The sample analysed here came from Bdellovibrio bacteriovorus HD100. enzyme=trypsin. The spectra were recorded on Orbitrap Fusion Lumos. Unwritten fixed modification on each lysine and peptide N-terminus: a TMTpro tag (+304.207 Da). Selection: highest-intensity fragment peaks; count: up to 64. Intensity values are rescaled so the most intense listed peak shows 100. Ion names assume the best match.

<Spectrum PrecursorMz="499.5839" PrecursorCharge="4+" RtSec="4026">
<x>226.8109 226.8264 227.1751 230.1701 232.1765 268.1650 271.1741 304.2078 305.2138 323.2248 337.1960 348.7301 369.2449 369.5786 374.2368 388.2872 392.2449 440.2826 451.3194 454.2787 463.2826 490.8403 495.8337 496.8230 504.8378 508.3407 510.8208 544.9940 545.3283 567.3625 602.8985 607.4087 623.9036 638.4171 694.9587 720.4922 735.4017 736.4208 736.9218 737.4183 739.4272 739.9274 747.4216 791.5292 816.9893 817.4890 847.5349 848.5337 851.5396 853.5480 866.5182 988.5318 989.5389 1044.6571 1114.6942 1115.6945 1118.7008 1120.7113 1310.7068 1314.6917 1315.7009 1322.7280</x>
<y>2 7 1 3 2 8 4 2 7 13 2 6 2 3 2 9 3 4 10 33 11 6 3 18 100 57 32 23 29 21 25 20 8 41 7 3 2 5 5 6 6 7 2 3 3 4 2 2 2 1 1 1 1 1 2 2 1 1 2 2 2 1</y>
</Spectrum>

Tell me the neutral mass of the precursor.
Neutral mass: 1994.306 Da; formula: (m/z − 1.00728) × 4.

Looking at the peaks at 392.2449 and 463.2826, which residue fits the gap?
The gap is 71.0377, which matches alanine (A), residue mass 71.0371.

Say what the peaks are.
int PVA 268.1650; y3 2+ 304.2078; cleaved tag 305.2138; b1 392.2449; y1 451.3194; b2 463.2826; b4-H2O 2+ 495.8337; b4 2+ 504.8378; y2 508.3407; b6 2+ 602.8985; y3 607.4087; b7 2+ 638.4171; b8 2+ 694.9587; y4 720.4922; y5 791.5292

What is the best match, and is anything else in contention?
1. SALKPVAIVGK (almost certain, 99%)

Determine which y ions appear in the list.
y1, y2, y3, y4 and y5.

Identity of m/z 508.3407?
The peak at m/z 508.3407 is y2: the last 2 residues (GK), charge 1+.

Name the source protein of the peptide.
Cytosol aminopeptidase (pepA, Q6MK58), residues 268 to 278.